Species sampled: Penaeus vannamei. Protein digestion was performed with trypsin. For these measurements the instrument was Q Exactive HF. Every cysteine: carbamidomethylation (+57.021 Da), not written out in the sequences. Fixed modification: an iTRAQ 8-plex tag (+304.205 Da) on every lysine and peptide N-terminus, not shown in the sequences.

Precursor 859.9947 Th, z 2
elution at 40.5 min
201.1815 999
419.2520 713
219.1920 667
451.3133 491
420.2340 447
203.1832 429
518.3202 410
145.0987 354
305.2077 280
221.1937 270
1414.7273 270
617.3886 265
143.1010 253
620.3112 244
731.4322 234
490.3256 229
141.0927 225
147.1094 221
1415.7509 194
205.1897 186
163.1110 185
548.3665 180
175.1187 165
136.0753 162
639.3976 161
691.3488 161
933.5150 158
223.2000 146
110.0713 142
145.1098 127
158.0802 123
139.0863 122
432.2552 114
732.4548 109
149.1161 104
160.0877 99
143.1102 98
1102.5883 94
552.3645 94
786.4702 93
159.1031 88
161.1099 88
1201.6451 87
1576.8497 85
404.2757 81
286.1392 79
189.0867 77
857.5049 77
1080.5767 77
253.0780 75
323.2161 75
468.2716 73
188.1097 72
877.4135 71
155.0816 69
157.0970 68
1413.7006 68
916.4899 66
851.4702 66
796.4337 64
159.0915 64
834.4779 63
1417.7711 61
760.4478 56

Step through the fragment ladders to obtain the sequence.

At charge 2+, a precursor m/z of 859.9947 gives a neutral mass of 1717.975 Da.

y ladder (C-terminus first), start = water + proton (19.018):
y1 451.3133: +432.2955 = K(+304.21)
y2 552.3645: +101.0512 = T
y3 639.3976: +87.0331 = S
y4 786.4702: +147.0726 = F
y5 857.5049: +71.0347 = A
y7 1102.5883: +245.0834 = a gap, perhaps M + N
y8 1201.6451: +99.0568 = V
Remaining mass between the last y ion and MH+: 517.34 = a gap, perhaps G + R, after taking off the terminal +304.21

b series, read from the N-terminus, starting from a proton (1.007):
b1 419.2520: +418.2447 = N with the terminal +304.21
b2 518.3202: +99.0682 = V
b3 617.3886: +99.0684 = V
b4 731.4322: +114.0436 = N
b6 933.5150: +202.0828 = a gap, perhaps A + M, or T + T
b7 1080.5767: +147.0617 = F
The gap from the last b ion to the whole peptide (MH+, less water) is 620.39, which corresponds to a stretch of undetermined residues

Joining the ladders at b 731.4322 and y 857.5049: 131.05 = M

Answer: the peptide is NVVNMAFSTK, with calculated mass 1717.965 Da.

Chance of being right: 99%
Marked peaks: 419.2520: b_1, 451.3133: y_1, 490.3256: a_2, 518.3202: b_2, 552.3645: y_2, 617.3886: b_3, 639.3976: y_3, 731.4322: b_4, 786.4702: y_4, 851.4702: precursor-17^2+, 857.5049: y_5, 916.4899: b_6-17, 933.5150: b_6, 1080.5767: b_7, 1102.5883: y_7, 1201.6451: y_8